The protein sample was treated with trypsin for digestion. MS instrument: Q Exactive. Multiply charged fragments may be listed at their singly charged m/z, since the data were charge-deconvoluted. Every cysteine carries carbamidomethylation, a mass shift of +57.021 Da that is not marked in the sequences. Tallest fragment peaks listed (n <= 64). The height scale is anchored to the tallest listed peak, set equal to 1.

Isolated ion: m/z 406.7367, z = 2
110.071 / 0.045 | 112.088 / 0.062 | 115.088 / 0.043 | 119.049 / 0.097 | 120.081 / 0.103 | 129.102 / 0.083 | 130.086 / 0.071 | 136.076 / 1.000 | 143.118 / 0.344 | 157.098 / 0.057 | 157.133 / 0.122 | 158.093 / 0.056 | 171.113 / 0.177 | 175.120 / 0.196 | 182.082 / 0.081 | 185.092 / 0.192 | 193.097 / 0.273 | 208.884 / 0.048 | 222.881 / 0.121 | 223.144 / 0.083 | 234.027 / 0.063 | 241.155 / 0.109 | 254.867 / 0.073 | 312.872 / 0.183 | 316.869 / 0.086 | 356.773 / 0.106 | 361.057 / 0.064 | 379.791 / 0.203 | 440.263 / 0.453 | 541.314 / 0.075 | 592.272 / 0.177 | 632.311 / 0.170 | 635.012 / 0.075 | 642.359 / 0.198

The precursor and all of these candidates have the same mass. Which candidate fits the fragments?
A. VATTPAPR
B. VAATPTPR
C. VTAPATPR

VATTPAPR, choice A. The number of matched b and y ions is 5 for A, 3 for B and 2 for C.

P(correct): 98%
Assignments:
mz,ion
112.088,Imm-R-NH3
143.118,a2
158.093,y1-NH3
171.113,b2
175.120,y1
440.263,y4
541.314,y5
642.359,y6